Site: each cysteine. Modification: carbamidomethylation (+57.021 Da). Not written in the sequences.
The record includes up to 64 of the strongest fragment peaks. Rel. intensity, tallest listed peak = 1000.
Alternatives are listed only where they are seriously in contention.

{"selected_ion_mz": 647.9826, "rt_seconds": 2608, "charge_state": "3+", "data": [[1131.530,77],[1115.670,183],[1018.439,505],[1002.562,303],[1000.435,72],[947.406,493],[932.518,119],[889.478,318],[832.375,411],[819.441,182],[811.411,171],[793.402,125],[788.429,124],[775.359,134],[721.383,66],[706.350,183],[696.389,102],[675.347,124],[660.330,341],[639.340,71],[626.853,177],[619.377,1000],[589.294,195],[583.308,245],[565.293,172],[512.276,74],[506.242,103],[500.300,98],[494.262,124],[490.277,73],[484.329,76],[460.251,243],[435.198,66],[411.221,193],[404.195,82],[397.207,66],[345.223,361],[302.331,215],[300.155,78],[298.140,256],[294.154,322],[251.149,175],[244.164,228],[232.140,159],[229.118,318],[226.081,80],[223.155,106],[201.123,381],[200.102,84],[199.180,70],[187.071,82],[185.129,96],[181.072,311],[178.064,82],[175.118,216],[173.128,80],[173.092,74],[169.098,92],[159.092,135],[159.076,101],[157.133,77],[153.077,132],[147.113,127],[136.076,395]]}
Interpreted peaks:
175.118: y1 +R
232.140: y2 +G
345.223: y3 +I
460.251: y4 +D
589.294: y5 +E
660.330: y6 +A
775.359: y7 +D
832.375: y8 +G
947.406: y9 +D
1018.439: y10 +A
1131.530: y11 +I
229.118: b2 +VE
397.207: b4 +PA
639.340: b6 +EL
811.411: b8 +TA
1000.435: y10-H2O
793.402: b8-H2O
201.123: a2
298.140: EPA internal
300.155: IAD internal
411.221: PAEL internal
583.308: PAELTA internal
Proposed sequence: VEPAELTAIADGDAEDIGR 99%
Mods: none
Chemical formula: C81H132N22O33
Mass error: -3.5 ppm
Explained intensity: 43%
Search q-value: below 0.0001
Precursor neutral mass: 1940.926 Da
Order not shown by the fragments: V1-E2, P3-A4, E5-L6, T7-A8

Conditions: The sample was obtained from Giardia duodenalis assemblage B. Conditions of this sample: strain: WBC6; material: trophozoites; genotype: wild type (untransfected); medium: modified TYI-S-33. Digestion enzyme: trypsin. Fragmentation by HCD; spectra measured on Q Exactive HF.